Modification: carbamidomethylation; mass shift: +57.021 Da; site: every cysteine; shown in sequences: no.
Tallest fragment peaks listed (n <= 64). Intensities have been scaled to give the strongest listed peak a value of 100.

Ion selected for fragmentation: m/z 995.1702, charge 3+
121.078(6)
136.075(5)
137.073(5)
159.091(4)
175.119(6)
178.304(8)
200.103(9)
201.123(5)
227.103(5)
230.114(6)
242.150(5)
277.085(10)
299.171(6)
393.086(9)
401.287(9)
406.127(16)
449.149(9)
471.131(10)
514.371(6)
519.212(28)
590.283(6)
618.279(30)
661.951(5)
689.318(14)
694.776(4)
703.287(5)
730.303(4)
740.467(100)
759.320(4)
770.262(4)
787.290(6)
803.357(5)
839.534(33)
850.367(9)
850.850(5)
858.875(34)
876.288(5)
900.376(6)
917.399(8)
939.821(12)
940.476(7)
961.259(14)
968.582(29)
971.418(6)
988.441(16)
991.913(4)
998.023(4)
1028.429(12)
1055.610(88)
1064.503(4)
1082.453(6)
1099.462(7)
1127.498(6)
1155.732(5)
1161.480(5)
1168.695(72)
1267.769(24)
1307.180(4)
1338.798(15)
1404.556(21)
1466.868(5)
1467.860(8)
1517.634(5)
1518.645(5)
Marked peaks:
175.12,y1
200.10,internal-QA
201.12,internal-IS
227.10,internal-PE
242.15,internal-IQ
277.09,b2
299.17,internal-QAV
401.29,y3
406.13,b3
514.37,y4
519.21,b4
590.28,a5
618.28,b5
689.32,b6
740.47,y6
803.36,b7
839.53,y7
900.38,b8-NH3
917.40,b8
968.58,y8
971.42,b9-NH3
988.44,b9
1028.43,b10-NH3
1055.61,y9
1168.70,y10
1267.77,y11
1338.80,y12
1404.56,b13
1466.87,y13
1467.86,y13 isotope
1517.63,b14
1518.65,b14 isotope
Suggested sequence: M(ox)EELVANNAGDDEIQAVISEVPEIILR (confidence 99%)
Modifications: oxidation on M1
Formula: C127H211N33O47S
Error: +1.1 ppm
Precursor neutral mass: 2982.489 Da
Order not fixed by the main ion series: M1-E2, G10-E13, P22-E23

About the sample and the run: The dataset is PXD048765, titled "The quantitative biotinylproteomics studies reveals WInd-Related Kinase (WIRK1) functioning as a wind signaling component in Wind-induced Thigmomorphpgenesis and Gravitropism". The sample analysed here came from Arabidopsis thaliana. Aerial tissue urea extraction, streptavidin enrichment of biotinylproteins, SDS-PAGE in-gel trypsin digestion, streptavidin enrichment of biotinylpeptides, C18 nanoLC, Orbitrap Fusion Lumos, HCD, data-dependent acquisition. The measurements were made on Orbitrap Fusion Lumos.